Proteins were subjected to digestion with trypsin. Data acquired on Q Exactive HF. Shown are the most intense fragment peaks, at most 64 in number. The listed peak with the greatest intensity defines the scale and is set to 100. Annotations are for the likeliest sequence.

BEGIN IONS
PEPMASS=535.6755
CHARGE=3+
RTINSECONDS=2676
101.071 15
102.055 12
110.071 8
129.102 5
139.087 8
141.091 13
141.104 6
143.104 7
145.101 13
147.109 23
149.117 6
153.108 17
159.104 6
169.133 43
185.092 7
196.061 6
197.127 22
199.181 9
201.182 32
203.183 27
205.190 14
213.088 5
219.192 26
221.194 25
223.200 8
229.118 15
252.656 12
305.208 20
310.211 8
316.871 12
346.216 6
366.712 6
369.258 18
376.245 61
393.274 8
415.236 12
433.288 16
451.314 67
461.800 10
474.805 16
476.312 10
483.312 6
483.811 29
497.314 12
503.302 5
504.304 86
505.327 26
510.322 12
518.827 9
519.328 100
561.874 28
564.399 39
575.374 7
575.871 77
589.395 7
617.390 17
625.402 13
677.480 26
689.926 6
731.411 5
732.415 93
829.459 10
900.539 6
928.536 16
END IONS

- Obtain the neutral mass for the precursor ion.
  The calculation (m/z − 1.00728) × 3 returns 1604.005 Da.

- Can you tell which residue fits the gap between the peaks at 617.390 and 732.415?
  For a gap of 115.025, the match is aspartate (D), with residue mass 115.027.

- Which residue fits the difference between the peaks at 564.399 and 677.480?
  The residue mass of leucine or isoleucine (L/I) is 113.084, which matches the gap of 113.081.

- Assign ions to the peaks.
  451.31 y1 +K(itraq8)
564.40 y2 +L
677.48 y3 +L
376.25 b1 +(itraq8)-A
504.30 b2 +Q
617.39 b3 +I
732.42 b4 +D
829.46 b5 +P
928.54 b6 +V
476.31 a2
589.40 a3
900.54 a6
310.21 internal PVL
101.07 Imm-Q
305.21 intact tag

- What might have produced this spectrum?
  1) (itraq8)-AQIDPVLLK(itraq8) | 99%

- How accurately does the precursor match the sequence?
  Theory gives m/z 535.6780; the error is then -4.7 ppm.

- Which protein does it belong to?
  Remodeling and spacing factor 1 (RSF1, A0A452G0I3), residues 207 to 215.

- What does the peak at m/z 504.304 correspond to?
  That's b2 at m/z 504.304, in other words the first 2 residues (AQ), charge 1+.

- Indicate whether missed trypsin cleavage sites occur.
  There are none.